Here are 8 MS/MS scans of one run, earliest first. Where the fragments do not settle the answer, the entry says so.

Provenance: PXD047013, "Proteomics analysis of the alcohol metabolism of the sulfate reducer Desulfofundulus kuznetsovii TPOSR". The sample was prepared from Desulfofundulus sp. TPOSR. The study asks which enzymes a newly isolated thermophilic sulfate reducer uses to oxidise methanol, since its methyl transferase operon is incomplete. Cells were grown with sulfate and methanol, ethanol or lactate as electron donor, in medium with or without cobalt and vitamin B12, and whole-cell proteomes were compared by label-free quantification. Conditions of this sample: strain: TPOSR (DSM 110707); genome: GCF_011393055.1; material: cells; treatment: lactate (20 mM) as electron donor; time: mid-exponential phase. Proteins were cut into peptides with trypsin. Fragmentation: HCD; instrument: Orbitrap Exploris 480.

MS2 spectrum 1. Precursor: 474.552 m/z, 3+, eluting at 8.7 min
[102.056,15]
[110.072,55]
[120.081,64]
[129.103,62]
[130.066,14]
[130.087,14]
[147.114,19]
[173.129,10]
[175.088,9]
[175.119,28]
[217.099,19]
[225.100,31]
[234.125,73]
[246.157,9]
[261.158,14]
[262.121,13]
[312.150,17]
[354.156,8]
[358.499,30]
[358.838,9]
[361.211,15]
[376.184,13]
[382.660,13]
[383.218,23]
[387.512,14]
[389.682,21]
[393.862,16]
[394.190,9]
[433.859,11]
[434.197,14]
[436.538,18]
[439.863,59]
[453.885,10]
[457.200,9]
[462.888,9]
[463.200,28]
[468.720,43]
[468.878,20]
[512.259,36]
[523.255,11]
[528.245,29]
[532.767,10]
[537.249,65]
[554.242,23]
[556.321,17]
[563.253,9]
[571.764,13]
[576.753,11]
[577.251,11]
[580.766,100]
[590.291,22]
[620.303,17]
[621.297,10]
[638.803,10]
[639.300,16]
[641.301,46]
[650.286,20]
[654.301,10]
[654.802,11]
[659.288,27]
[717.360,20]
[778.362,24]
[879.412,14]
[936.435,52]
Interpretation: NFSHGTHEEHAR, secure, 99%
Calculated monoisotopic mass: 1420.6232 Da; Bond coverage: 11 of 11; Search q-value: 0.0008
Identified fragments: imm E 102.06 | imm H 110.07 | imm F 120.08 | y1 175.12 | int. SH 225.10 | a2 234.13 | y2 246.16 | b2 262.12 | y5-H2O^2+ 312.15 | y9^3+ 358.50 | b7-NH3^2+ 382.66 | y3 383.22 | y10^3+ 387.51 | y6^2+ 389.68 | y11^3+ 436.54 | y8^2+ 468.72 | p-NH3^3+ 468.88 | y4 512.26 | y9-H2O^2+ 528.25 | y9^2+ 537.25 | y10-H2O^2+ 571.76 | y10^2+ 580.77 | y5 641.30 | y11^2+ 654.30 | y11^2+ 13C 654.80 | y6 778.36 | y7 879.41 | y8 936.44

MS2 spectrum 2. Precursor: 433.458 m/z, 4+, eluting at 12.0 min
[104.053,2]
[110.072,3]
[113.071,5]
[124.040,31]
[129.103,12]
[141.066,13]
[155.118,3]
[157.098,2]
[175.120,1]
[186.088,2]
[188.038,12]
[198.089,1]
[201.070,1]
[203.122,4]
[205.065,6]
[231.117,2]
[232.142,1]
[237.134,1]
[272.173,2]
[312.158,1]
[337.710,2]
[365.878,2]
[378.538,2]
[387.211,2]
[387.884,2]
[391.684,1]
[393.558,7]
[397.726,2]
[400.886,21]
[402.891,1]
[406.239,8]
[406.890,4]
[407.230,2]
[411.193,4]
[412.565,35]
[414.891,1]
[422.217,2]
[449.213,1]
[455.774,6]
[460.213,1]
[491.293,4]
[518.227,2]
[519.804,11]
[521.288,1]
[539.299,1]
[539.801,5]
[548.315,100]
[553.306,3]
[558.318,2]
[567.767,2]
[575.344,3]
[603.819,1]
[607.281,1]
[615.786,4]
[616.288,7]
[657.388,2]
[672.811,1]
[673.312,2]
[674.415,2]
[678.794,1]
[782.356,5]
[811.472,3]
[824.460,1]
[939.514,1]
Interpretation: GVVMNPVDHPH(ox)GGGEGR, outside chance, 25%; else GVVMNPVDHP(ox)HGGGEGR, outside chance, 15%
Identified fragments, assuming the first: imm M 104.05 | imm H 110.07 | a2 129.10 | b2 157.10 | y1 175.12 | y2 232.14 | b4 387.21 | y8^2+ 391.68 | y9^2+ 460.21 | y12-NH3^2+ 607.28 | y12^2+ 615.79 | y13^2+ 672.81 | y8 782.36

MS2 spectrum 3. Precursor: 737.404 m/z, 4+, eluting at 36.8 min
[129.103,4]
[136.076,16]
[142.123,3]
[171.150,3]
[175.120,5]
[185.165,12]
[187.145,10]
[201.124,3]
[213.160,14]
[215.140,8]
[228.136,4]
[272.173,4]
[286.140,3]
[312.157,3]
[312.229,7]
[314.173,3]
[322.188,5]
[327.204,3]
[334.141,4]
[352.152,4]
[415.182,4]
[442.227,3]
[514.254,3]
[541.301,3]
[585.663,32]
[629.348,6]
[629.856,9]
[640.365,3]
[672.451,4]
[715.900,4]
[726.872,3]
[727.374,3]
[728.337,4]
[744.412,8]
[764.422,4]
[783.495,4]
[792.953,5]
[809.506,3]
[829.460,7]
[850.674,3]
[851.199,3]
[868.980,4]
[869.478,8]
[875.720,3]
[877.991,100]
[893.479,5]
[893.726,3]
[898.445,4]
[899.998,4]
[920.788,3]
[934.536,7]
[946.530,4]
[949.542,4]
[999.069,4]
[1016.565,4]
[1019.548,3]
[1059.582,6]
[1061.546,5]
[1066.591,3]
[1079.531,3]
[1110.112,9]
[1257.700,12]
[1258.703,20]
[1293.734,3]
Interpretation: LTN(deam)GIEVTSYIPGIGHNLQEHSVVLVR, probable, 90%; else LTNGIEVTSYIPGIGHNLQEHSVVLVR picked at isotope +1, outside chance, 5%
Calculated monoisotopic mass: 2945.5611 Da; Bond coverage: 11 of 26; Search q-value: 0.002
Identified fragments, assuming the first: imm Y 136.08 | y1 175.12 | int. VL-CO 185.17 | a2 187.15 | int. VT 201.12 | int. VL 213.16 | b2 215.14 | int. NL 228.14 | int. N(deam)GI 286.14 | b3-H2O 312.16 | int. VVL 312.23 | int. TSY-H2O 334.14 | int. TSY 352.15 | int. N(deam)GIE 415.18 | y16^3+ 585.66 | y12^2+ 715.90 | y13^2+ 744.41 | y7 809.51 | y15^2+ 829.46 | y16-H2O^2+ 868.98 | y16-NH3^2+ 869.48 | y16^2+ 877.99 | y17^2+ 934.54 | y19^2+ 1059.58 | b10 1079.53 | y20^2+ 1110.11 | y11 1293.73

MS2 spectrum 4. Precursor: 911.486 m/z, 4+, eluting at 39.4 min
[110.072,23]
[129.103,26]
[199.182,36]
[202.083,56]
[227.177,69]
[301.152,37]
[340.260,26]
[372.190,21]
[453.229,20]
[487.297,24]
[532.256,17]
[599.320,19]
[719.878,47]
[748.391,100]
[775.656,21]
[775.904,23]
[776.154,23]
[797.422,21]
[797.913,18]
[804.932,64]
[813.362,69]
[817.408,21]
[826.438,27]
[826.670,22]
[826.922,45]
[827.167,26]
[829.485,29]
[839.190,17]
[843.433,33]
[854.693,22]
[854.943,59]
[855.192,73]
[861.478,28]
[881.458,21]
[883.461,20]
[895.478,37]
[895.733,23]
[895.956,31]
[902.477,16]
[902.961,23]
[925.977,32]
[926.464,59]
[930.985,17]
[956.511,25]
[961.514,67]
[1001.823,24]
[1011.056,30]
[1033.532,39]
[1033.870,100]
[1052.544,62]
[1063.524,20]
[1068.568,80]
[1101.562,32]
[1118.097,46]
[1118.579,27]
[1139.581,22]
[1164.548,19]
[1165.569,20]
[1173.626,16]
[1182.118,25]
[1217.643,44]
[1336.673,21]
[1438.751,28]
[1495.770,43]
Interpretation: LLIMGPPGAGKGTQAEMLVKELQITHISTGDMFR picked at isotope +3, favoured, 70%; else LLIMGPPGAGKGTQAEMLVKELQ(deam)ITHISTGDMFR picked at isotope +2, outside chance, 10%; else LLIMGPPGAGKGTQ(deam)AEMLVKELQITHISTGDMFR picked at isotope +2, outside chance, 5%
Identified fragments, assuming the first: imm H 110.07 | a2 199.18 | b2 227.18 | b3 340.26 | y3 453.23 | y9^2+ 532.26 | y7 813.36 | b17^2+ 826.92 | b18^2+ 883.46 | b22^2+ 1118.10 | y10 1164.55 | b23-NH3^2+ 1173.63

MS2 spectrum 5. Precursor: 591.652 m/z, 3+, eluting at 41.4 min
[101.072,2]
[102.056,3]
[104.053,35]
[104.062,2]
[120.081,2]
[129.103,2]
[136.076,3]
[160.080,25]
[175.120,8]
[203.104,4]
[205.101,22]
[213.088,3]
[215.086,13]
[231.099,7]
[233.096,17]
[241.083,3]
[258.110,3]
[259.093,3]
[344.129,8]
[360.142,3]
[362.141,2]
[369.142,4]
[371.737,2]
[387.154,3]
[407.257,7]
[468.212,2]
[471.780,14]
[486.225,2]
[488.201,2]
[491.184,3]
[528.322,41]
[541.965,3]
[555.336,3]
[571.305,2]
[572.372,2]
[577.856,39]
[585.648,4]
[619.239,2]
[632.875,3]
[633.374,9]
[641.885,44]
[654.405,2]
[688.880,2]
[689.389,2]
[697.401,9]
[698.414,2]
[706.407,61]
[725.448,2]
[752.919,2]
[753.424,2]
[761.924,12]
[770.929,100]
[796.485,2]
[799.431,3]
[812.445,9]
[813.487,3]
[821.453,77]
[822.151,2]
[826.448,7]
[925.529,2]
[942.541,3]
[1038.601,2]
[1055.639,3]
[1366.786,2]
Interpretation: unknown

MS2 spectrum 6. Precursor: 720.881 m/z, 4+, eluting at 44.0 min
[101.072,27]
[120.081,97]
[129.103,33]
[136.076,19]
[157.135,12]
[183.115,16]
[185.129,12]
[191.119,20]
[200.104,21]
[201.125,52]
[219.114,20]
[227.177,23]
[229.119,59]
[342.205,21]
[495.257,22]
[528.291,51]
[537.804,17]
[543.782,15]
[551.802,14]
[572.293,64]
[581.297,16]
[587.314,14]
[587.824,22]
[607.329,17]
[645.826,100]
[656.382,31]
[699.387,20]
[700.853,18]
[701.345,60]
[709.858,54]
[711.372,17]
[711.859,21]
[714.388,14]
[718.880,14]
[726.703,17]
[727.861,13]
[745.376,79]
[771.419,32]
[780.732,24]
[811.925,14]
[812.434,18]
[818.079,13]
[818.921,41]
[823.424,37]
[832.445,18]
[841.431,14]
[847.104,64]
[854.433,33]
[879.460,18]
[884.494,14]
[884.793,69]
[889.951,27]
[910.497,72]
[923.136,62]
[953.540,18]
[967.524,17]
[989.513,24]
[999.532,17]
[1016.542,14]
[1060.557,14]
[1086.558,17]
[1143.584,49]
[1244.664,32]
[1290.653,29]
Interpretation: LDLAQYRELAAFAQFGSDLDKAT(-h2o)QAR, probable, 85%
Calculated monoisotopic mass: 2879.4566 Da; Bond coverage: 19 of 25; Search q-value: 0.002
Identified fragments: imm Q 101.07 | imm F 120.08 | imm Y 136.08 | int. LA-CO 157.14 | int. LA 185.13 | int. AF-CO 191.12 | int. AQ 200.10 | a2 201.13 | int. AF 219.11 | b2 229.12 | b3 342.21 | b8^2+ 495.26 | y5 528.29 | y10^2+ 543.78 | b9^2+ 551.80 | y11^2+ 572.29 | b10^2+ 587.31 | y12^2+ 645.83 | y6 656.38 | y13-H2O^2+ 700.85 | y13-NH3^2+ 701.35 | y13^2+ 709.86 | y14^2+ 745.38 | y7 771.42 | y21^3+ 780.73 | y15^2+ 818.92 | y22^3+ 823.42 | y23^3+ 847.10 | y16^2+ 854.43 | y8 884.49 | y24^3+ 884.79 | y17^2+ 889.95 | y25^3+ 923.14 | b8 989.51 | y9 999.53 | y10 1086.56 | y11 1143.58 | b11 1244.66 | y12 1290.65

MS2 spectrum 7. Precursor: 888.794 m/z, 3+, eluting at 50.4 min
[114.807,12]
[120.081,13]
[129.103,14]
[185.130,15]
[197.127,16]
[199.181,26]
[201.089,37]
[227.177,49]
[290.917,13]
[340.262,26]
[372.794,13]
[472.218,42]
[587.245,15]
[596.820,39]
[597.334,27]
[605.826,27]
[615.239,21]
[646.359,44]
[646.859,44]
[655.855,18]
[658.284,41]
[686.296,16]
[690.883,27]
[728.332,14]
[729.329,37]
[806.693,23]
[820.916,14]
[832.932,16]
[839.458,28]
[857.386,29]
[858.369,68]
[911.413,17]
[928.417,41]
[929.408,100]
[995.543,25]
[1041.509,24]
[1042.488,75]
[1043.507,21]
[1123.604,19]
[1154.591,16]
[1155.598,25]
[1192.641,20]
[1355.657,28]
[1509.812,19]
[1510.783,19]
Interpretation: ILLAGEGGQGVQSVAEILAEAAN(-nh3)EEGR, outside chance, 35%; else ILLAGEGGQGVQSVAEIIAEAAN(-nh3)EEGR, outside chance, 35%
Identified fragments, assuming the first: int. LA 185.13 | a2 199.18 | int. AE 201.09 | b2 227.18 | b3 340.26 | y4-H2O 472.22 | y5 587.25 | y6 658.28 | y7 729.33 | b9 839.46 | y8 858.37 | y9 929.41 | b11 995.54 | y10 1042.49 | b12 1123.60 | b13-H2O 1192.64 | y13 1355.66 | b16 1509.81

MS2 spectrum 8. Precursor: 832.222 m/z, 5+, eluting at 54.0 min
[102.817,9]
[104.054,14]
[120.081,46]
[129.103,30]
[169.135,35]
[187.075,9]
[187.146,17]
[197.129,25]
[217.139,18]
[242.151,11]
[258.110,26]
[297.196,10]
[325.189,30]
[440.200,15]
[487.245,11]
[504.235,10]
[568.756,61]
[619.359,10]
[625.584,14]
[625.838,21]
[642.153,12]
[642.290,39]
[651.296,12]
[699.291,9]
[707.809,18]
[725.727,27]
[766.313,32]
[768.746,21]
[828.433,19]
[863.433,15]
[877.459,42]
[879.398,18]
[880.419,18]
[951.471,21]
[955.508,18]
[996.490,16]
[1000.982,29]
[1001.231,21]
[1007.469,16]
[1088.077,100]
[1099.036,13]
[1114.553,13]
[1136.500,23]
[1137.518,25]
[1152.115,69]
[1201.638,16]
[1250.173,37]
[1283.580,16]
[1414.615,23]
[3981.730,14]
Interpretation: HADNNVDIQEFMIMPVGAPSFAEALR(me)M(ox)GAEVFHNLKK, outside chance, 10%; else HADNNVDIQEFMIMPVGAPSFAE(me)ALRM(ox)GAEVFHNLKK, outside chance, 10%; else HADNNVDIQEFMIMPVGAPSFAEALRM(ox)GAE(me)VFHNLKK, outside chance, 10%; else HADNNVDIQEFMIMPVGAPSFAEALRM(ox)GAEVFHNLK(me)K, outside chance, 5%
Identified fragments, assuming the first: imm M 104.05 | imm F 120.08 | y1-H2O 129.10 | int. PV-CO 169.14 | int. PV 197.13 | int. IQ 242.15 | int. QE 258.11 | int. PVGA 325.19 | b8^2+ 440.20 | b9^2+ 504.24 | b10^2+ 568.76 | b11^2+ 642.29 | b6 651.30 | b12-NH3^2+ 699.29 | b12^2+ 707.81 | y19^3+ 725.73 | b7 766.31 | y24^3+ 877.46 | b8 879.40 | b9 1007.47 | y19^2+ 1088.08 | b10 1136.50 | y21^2+ 1152.12 | y22^2+ 1201.64 | y23^2+ 1250.17 | b11 1283.58 | b12 1414.62